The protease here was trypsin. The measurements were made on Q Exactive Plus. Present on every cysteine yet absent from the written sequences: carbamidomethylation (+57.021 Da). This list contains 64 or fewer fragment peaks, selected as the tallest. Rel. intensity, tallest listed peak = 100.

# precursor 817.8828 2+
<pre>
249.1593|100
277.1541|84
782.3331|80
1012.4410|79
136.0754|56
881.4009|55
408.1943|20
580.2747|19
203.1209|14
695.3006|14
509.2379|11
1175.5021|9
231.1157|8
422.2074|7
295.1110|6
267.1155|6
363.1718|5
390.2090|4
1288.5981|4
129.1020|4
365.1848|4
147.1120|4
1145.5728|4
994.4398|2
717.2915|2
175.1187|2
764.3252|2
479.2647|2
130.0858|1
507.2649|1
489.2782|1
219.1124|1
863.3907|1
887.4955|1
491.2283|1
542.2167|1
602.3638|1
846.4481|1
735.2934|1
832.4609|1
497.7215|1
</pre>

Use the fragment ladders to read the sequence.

Precursor (2+) at m/z 817.8828: neutral mass 1633.751 Da.

y series (read from the C-terminus; start 19.018, water plus a proton):
y1 147.1120: +128.0942 = K
y3 365.1848: +218.0728 = maybe A + M(+15.99), or M + S; order not shown
y4 422.2074: +57.0226 = G
y5 509.2379: +87.0305 = S
y6 580.2747: +71.0368 = A
y7 695.3006: +115.0259 = D
y8 782.3331: +87.0325 = S
y9 881.4009: +99.0678 = V
y10 1012.4410: +131.0401 = M
y11 1175.5021: +163.0611 = Y
y12 1288.5981: +113.0960 = L/I
From the last y ion to the intact peptide (MH+): 346.16 = residues left unassigned

Together the steps give [346.16]LYMVSDASG[218.0728]K, with each open stretch written as its mass. L = Leu or Ile.

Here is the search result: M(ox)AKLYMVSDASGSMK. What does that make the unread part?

M(ox)AK weighs 346.167, for the gap of 346.16.
SM weighs 218.073, for the gap of 218.0728.
Total: 1633.751 Da calculated, 1633.751 Da from the precursor.

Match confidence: 0.99
Matched peaks: 129.1020 [y1-H2O]; 130.0858 [y1-NH3]; 136.0754 [Y immonium]; 147.1120 [y1]; 203.1209 [int(MV-CO)]; 231.1157 [int(MV)]; 249.1593 [int(LY-CO)]; 267.1155 [int(YM-CO)]; 277.1541 [int(LY)]; 295.1110 [int(YM)]; 365.1848 [y3]; 408.1943 [int(LYM)]; 422.2074 [y4]; 491.2283 [y5-H2O]; 497.7215 [y10-H2O^2+]; 507.2649 [int(LYMV)]; 509.2379 [y5]; 580.2747 [y6]; 695.3006 [y7]; 764.3252 [y8-H2O]; 782.3331 [y8]; 863.3907 [y9-H2O]; 881.4009 [y9]; 994.4398 [y10-H2O]; 1012.4410 [y10]; 1175.5021 [y11]; 1288.5981 [y12]